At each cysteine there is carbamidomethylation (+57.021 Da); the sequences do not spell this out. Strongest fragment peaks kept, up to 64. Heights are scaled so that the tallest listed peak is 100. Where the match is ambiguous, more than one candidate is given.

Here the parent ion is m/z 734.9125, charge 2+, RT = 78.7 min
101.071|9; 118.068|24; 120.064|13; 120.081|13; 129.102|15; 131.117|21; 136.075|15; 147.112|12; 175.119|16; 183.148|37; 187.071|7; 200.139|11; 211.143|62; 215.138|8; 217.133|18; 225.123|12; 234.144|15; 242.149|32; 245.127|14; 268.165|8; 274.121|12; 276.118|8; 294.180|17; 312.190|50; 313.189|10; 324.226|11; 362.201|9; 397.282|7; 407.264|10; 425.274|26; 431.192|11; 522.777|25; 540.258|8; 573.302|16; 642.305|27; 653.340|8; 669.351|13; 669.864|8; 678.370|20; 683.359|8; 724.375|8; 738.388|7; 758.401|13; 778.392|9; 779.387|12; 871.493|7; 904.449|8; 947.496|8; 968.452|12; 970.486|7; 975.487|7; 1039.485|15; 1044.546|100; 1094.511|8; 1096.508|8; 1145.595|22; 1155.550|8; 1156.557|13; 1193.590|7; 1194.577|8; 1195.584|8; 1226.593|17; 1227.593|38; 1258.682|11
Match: IPLTPGMNGLIQSK
Match confidence: very strong
Competing matches: none
PTMs: none | Formula: C65H113N17O19S | Precursor mass error: -1.0 ppm | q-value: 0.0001 | Observed mass: 1467.810 Da | Order not fixed by the main ion series: G6-I11
Peak labels:
101.071  imm Q
129.102  y1-H2O
147.112  y1
183.148  a2
211.143  b2
234.144  y2
294.180  int. PLT-H2O
312.190  int. PLT
324.226  b3
362.201  y3
397.282  a4
407.264  b4-H2O
425.274  b4
522.777  y10²⁺
573.302  y11²⁺
678.370  y13²⁺
947.496  y9
1044.546  y10
1145.595  y11
1258.682  y12

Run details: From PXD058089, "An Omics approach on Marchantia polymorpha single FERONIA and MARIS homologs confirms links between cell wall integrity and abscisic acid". The sample under study is from Marchantia polymorpha. The proteins underwent trypsin digestion. MS2 spectra: HCD, acquired on Q Exactive Plus.